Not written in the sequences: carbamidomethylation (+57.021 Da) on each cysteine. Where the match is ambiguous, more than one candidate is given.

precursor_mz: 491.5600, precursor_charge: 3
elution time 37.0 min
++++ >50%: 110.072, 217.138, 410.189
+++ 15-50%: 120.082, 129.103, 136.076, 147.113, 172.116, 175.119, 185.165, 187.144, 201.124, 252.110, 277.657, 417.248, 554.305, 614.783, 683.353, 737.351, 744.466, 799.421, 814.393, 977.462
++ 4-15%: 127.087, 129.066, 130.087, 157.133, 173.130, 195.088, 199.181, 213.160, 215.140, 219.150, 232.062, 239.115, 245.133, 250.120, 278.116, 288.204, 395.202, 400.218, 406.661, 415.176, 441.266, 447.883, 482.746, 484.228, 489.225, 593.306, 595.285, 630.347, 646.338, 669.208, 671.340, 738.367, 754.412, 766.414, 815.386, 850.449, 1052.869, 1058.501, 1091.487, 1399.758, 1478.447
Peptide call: MIHNYMEHLER (strong)
Molecular formula: C63H97N19O18S2
Monoisotopic mass: 1471.6700 Da
Error: -8.0 ppm
Protein: C-Jun-amino-terminal kinase-interacting protein 4 (SPAG9, O60271)
Location: 166-176
Measured neutral mass: 1471.658 Da
Peak annotations: 110.072 H immonium; 136.076 Y immonium; 175.119 y1; 217.138 a2; 245.133 b2; 250.120 internal NY-CO; 252.110 internal HN; 277.657 y4++; 278.116 internal NY; 400.218 y3-NH3; 410.189 y9+++; 415.176 internal HNY; 417.248 y3; 447.883 y10+++; 489.225 y7++; 554.305 y4; 614.783 y9++; 683.353 y5; 814.393 y6; 977.462 y7; 1091.487 y8

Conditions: Sampled organism(s): Homo sapiens. The technique used to fragment the peptides was HCD.